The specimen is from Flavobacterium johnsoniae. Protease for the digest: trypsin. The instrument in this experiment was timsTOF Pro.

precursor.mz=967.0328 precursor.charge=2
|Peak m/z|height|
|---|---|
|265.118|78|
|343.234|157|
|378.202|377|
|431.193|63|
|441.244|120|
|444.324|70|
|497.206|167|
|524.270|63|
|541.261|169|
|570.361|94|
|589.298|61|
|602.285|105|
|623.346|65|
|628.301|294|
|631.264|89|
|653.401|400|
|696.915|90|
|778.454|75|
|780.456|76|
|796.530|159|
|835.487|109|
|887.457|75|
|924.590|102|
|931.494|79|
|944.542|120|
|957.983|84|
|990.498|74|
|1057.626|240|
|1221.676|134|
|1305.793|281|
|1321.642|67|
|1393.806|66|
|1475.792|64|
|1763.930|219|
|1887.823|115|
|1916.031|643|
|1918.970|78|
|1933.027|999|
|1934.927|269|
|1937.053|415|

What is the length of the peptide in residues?
Length: 17 residues.

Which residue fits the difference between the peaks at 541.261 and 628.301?
The residue matching the gap of 87.040 is serine (S), residue mass 87.032.

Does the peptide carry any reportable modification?
No.

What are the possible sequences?
TYIYSPNGIQLLNIPVK
Estimated confidence: probable
Other possibilities: none found

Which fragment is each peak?
m/z 343.234: y_3+
m/z 570.361: y_5+
m/z 796.530: y_7+
m/z 924.590: y_8+
m/z 1305.793: y_12+
m/z 653.401: y_12++
m/z 696.915: y_13++
m/z 778.454: y_14++
m/z 265.118: b_2+
m/z 378.202: b_3+
m/z 541.261: b_4+
m/z 628.301: b_5+

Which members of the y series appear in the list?
y3, y5, y7, y8, y12, y13 and y14.

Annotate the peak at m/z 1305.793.
The peak at m/z 1305.793 is the ion y_12+, which here means the last 12 residues (PNGIQLLNIPVK), charge 1+.

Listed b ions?
b2, b3, b4 and b5.